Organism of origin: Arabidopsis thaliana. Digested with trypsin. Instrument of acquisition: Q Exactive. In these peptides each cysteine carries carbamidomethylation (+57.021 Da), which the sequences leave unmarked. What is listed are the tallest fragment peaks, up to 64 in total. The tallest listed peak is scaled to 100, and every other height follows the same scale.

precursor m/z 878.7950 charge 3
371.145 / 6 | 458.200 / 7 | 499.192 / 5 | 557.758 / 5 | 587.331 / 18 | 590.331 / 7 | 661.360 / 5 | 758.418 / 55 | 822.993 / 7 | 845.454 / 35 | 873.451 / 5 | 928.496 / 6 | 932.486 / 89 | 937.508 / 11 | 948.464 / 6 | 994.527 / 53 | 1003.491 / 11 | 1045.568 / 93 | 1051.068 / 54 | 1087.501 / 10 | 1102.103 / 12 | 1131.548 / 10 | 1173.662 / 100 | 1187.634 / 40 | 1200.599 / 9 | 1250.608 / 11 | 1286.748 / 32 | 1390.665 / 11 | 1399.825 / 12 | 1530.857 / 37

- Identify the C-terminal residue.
  R = arginine.

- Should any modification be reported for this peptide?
  No modifications to list.

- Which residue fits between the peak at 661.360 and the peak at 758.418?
  It works out to 97.058, which fits proline (P) (residue mass 97.053).

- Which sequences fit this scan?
  1. FNGNTLDNDIMLIKLSSPATLNSR - 0.99

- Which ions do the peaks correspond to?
  590.331 = y5 | 661.360 = y6 | 758.418 = y7 | 845.454 = y8 | 932.486 = y9 | 1045.568 = y10 | 1173.662 = y11 | 587.331 = y11++ | 1286.748 = y12 | 1399.825 = y13 | 1530.857 = y14 | 994.527 = y18++ | 1051.068 = y19++ | 928.496 = y17-NH3++

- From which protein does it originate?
  Trypsin (P00761, Sus scrofa), residues 84 to 107.

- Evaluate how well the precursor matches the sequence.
  Using the theoretical m/z of 878.7900, one obtains an error of +5.6 ppm.

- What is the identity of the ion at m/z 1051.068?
  The identity of the m/z 1051.068 peak is y19++: the last 19 residues (LDNDIMLIKLSSPATLNSR), charge 2+.

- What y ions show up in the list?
  y5, y6, y7, y8, y9, y10, y11, y12, y13, y14, y18 and y19.